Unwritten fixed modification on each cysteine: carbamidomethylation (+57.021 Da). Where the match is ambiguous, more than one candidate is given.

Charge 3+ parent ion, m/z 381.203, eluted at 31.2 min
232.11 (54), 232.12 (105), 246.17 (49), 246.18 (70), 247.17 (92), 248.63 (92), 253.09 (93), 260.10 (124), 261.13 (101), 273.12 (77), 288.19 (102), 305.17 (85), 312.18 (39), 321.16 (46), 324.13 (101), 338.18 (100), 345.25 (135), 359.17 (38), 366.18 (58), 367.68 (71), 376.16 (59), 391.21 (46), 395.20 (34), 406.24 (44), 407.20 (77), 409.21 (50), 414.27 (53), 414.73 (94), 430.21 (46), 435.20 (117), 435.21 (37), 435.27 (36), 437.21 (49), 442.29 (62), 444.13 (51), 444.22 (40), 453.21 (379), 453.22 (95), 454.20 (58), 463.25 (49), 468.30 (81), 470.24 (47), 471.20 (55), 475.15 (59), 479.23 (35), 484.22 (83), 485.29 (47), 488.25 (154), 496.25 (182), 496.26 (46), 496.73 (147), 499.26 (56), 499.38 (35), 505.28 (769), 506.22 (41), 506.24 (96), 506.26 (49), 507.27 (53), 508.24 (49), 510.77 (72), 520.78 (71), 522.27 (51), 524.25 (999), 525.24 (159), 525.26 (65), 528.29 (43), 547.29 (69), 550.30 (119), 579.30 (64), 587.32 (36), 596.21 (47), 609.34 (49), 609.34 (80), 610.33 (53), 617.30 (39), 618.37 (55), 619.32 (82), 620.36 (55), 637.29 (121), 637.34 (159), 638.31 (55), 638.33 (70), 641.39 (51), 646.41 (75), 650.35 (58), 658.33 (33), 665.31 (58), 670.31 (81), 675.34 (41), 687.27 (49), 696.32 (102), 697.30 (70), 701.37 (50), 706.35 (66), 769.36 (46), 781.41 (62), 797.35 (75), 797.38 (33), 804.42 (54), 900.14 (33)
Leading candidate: SIHDALCVVK
Confidence in the match: 0.99
Modified residues: only the fixed ones; Chemical formula: C49H84N14O15S; Explained intensity: 42%; Backbone bonds with an ion: 6 of 9; Precursor neutral mass: 1140.587 Da; Order not shown by the fragments: S1-H3, V9-K10
Identified fragments: y2 = 246.18, y3 = 345.25, y4 = 505.28, y5 = 618.37, y7 = 804.42, b3 = 338.18, b4 = 453.21, b5 = 524.25, b6 = 637.34, b7 = 797.35, y4-NH3 = 488.25, b4-H2O = 435.20, b5-H2O = 506.24, b6-H2O = 619.32, a5 = 496.25, a6 = 609.34, a7 = 769.36, HDA internal = 324.13, CVV internal = 359.17, IHDA internal = 437.21

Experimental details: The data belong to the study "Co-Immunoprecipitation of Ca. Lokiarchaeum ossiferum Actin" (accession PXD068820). Organism(s): Candidatus Lokiarchaeum ossiferum. Recorded for this sample: material: formaldehyde-crosslinked cell lysate; treatment: IgG beads (control); extract: immunoprecipitation, on-bead digest. Protein digestion was performed with trypsin. The mass spectrometer used for acquisition was timsTOF HT.